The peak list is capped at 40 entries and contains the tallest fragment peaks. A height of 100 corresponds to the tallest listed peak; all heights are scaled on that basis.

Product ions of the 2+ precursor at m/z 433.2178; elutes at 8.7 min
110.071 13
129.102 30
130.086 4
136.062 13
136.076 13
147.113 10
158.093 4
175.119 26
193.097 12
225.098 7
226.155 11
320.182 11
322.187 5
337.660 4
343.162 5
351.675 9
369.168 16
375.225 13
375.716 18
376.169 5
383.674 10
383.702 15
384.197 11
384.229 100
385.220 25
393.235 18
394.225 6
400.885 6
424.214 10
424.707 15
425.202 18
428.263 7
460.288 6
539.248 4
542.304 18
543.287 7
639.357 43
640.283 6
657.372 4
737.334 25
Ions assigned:
parent-H3PO4++	384.229
y6-H3PO4+	639.357
y1+	175.119
y6+	737.334
y5-H3PO4+	542.304
y6++	369.168
parent-NH3++	424.707
b2+	226.155
y6-H3PO4++	320.182
parent-H2O++	424.214
y4-H3PO4+	428.263
y5+	640.283
b3-H2O+	322.187
y1-NH3+	158.093
Ranked matches:
1) KPNS(+79.97)ALR (0.95)
Modifications: phosphorylation on S4
Chemical formula: C33H61N12O13P
Calculated mass: 864.4219 Da
Cleavages seen: 3 of 6
From protein: Small ribosomal subunit protein uS12 (rpsL, Q9HWD0)
Protein positions: 44-50
Organism: Pseudomonas aeruginosa

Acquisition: Derived from Pseudomonas aeruginosa PAO1. Sample details: strain: PAO1; genotype: overexpression of pfkA-pfkB-pfpC (KKP) from pHERD20T; treatment: L-arabinose induction; medium: LB with ampicillin. The digesting enzyme was trypsin. MS/MS on Q Exactive HF, fragmentation by HCD.